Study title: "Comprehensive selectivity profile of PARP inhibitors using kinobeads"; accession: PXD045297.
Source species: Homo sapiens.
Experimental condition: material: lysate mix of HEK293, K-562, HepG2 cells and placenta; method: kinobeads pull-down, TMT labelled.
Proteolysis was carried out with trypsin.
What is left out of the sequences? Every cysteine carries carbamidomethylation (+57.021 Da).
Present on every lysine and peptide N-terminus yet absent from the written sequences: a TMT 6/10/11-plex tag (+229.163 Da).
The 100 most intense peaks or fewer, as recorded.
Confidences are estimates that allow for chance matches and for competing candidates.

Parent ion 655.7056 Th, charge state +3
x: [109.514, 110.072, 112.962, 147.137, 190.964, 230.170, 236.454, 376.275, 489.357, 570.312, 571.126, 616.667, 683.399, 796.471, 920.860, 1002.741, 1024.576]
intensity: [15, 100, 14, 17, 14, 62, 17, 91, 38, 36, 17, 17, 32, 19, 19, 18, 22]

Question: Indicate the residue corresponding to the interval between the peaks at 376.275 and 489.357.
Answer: Peak-to-peak difference 113.082; matches leucine or isoleucine (L/I), residue mass 113.084.

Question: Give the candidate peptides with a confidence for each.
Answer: PENILLDEEGHIK
Confidence in the match: firm

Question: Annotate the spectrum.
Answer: 110.072: immonium H, 376.275: y1, 230.170: cleaved tag, 489.357: y2, 570.312: b3, 683.399: b4, 1024.576: b7, 796.471: b5

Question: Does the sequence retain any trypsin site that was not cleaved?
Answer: None present.

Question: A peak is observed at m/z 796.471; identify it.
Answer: The peak at m/z 796.471 belongs to b5, i.e. the first 5 residues (PENIL), charge 1+.

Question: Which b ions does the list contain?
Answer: b3, b4, b5 and b7.

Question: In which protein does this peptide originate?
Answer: Ribosomal protein S6 kinase alpha-1 (RPS6KA1, Q15418), residues 190 to 202; the same sequence is also encoded elsewhere (other genes: 2).